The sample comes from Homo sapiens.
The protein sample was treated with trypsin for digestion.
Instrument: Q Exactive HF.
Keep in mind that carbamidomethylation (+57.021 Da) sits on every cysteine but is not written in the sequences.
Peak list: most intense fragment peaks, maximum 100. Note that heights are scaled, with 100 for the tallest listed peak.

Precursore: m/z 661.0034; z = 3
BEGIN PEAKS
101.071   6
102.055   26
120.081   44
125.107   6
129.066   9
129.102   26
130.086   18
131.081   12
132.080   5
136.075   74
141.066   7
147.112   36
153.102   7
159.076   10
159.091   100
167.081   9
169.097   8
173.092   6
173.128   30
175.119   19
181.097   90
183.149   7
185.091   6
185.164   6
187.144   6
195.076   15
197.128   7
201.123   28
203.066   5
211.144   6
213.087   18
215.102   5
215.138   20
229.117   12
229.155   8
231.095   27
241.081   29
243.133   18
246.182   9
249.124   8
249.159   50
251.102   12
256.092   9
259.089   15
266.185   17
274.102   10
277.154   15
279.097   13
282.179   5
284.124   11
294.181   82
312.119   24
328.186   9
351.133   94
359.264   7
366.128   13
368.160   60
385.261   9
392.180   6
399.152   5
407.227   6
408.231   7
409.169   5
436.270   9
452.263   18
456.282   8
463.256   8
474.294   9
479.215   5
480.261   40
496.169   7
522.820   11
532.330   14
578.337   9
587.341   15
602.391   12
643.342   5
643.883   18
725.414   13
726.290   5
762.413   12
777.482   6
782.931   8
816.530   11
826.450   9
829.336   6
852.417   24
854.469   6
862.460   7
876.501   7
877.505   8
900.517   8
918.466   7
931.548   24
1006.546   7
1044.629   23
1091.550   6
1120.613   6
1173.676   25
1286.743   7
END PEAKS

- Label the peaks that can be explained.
  102.055 a1, 129.102 y1-18, 130.086 y1-17, 136.075 imm Y, 147.112 y1, 229.155 y2-17, 231.095 a2, 241.081 b2-18, 246.182 y2, 256.092 int(ASD-18), 259.089 b2, 274.102 int(ASD), 312.119 b3-18, 328.186 int(N(+0.98)LV), 359.264 y3, 366.128 int(SDY), 392.180 int(DYL), 399.152 b4-18, 456.282 y4-18, 474.294 y4, 479.215 int(SDYL), 522.820 y9(2+), 578.337 y10-18(2+), 587.341 y10(2+), 602.391 y5, 643.883 y11(2+), 725.414 y12(2+), 782.931 y13(2+), 816.530 y7, 826.450 y14(2+), 931.548 y8, 1044.629 y9, 1173.676 y10, 1286.743 y11

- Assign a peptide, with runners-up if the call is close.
  EEASDYLELDTIKN(+0.98)LVK
Match confidence: near certain